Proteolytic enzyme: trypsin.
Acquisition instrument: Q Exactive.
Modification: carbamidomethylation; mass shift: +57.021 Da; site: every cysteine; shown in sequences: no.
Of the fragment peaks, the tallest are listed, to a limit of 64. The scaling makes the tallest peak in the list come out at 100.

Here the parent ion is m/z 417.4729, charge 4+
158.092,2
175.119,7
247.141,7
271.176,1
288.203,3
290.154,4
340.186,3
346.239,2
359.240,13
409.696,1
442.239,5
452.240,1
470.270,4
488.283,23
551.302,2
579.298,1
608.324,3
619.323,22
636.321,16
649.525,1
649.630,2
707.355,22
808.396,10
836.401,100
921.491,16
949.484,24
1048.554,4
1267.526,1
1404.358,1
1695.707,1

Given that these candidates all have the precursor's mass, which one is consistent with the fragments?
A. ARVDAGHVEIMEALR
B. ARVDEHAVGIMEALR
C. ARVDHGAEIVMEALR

ARVDHGAEIVMEALR (C). Matched b and y ion counts: 8 for A, 7 for B and 13 for C.

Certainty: confident, 99%
Fragment matches: y1-NH3 = 158.092 | y1 = 175.119 | y2-NH3 = 271.176 | y2 = 288.203 | b5²⁺ = 290.154 | y3 = 359.240 | b8-H2O²⁺ = 409.696 | b4 = 442.239 | y4-H2O = 470.270 | y4 = 488.283 | a5 = 551.302 | b5 = 579.298 | a6 = 608.324 | y5 = 619.323 | b6 = 636.321 | b7 = 707.355 | b8 = 836.401 | a9 = 921.491 | b9 = 949.484 | b10 = 1048.554